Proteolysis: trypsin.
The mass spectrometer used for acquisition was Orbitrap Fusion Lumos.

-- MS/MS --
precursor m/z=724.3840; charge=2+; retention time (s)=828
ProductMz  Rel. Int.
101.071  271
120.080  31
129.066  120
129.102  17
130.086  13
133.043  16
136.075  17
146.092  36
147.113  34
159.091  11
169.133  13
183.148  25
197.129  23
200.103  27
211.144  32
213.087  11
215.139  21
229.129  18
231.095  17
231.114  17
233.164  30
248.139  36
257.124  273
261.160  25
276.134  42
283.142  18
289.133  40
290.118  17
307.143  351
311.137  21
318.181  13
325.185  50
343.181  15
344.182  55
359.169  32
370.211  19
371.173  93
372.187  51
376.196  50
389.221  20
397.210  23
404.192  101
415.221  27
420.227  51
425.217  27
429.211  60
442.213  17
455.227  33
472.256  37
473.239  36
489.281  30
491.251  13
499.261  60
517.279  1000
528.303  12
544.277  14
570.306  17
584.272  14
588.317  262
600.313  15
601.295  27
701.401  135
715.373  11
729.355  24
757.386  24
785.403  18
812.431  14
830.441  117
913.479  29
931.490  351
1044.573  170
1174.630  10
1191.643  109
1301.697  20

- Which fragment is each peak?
  101.071 is a_2, 120.080 is immonium F, 129.066 is b_2, 129.102 is y_1-H2O, 130.086 is y_1-NH3, 133.043 is immonium C(cam), 147.113 is y_1, 183.148 is internal PL-CO, 197.129 is internal LT-H2O, 200.103 is internal AQ, 211.144 is internal PL, 213.087 is internal TE-H2O, 215.139 is internal LT, 229.129 is a_3, 231.095 is internal TE, 233.164 is internal FL-CO, 248.139 is internal QF-CO, 257.124 is b_3, 261.160 is internal FL, 276.134 is internal QF, 289.133 is y_2-H2O, 290.118 is y_2-NH3, 307.143 is y_2, 344.182 is internal LTE, 371.173 is internal PLC(cam), 376.196 is a_4, 404.192 is b_4, 415.221 is internal TELA, 420.227 is y_3, 442.213 is internal APLC(cam), 489.281 is a_5, 491.251 is internal FLTE, 499.261 is b_5-H2O, 517.279 is b_5, 588.317 is y_5, 600.313 is b_6-H2O, 601.295 is b_6-NH3, 701.401 is y_6, 715.373 is parent-H2O++, 729.355 is b_7-H2O, 812.431 is y_7-H2O, 830.441 is y_7, 913.479 is b_9-H2O, 931.490 is b_9, 1044.573 is y_9, 1191.643 is y_10, 1301.697 is y_11-H2O

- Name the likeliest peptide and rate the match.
  GAQFLTELAPLC(cam)K (prob. 99%)

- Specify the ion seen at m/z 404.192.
  The signal at m/z 404.192 corresponds to b_4, namely the first 4 residues (GAQF), charge 1+.

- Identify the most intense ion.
  The ion at m/z 517.279 is b_5, corresponding to the first 5 residues (GAQFL), charge 1+.